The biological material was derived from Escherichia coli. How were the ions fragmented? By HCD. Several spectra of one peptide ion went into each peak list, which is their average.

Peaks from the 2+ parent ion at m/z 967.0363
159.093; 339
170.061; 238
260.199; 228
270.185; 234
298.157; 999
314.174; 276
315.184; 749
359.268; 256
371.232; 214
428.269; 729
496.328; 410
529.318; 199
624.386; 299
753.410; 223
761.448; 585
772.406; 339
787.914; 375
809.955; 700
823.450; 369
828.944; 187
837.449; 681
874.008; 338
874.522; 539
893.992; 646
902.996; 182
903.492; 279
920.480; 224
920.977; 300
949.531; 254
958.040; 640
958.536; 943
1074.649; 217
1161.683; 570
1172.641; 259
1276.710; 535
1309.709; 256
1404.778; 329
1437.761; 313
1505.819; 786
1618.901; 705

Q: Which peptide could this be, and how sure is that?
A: WKLTQDSSLLHQHVLK
ID confidence: very strong
Other contenders: nothing close

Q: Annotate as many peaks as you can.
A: {"260.199": "y2", "359.268": "y3", "496.328": "y4", "624.386": "y5", "761.448": "y6", "1074.649": "y9", "1161.683": "y10", "1276.710": "y11", "1404.778": "y12", "1505.819": "y13", "753.410": "y13²⁺", "1618.901": "y14", "809.955": "y14²⁺", "874.008": "y15²⁺", "315.184": "b2", "428.269": "b3", "529.318": "b4", "772.406": "b6", "1172.641": "b10", "1309.709": "b11", "1437.761": "b12", "787.914": "b13²⁺", "837.449": "b14²⁺", "893.992": "b15²⁺", "298.157": "b2-NH3", "958.040": "prec-H2O²⁺", "958.536": "prec-NH3²⁺", "159.093": "W immonium", "874.522": "y15²⁺ isotope"}

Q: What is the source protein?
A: Esterase FrsA (frsA, P04335), residues 239 to 254.

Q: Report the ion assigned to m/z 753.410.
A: It is y13²⁺ at m/z 753.410: the last 13 residues (TQDSSLLHQHVLK), charge 2+.

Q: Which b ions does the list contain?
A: b2, b3, b4, b6, b10, b11, b12, b13, b14 and b15.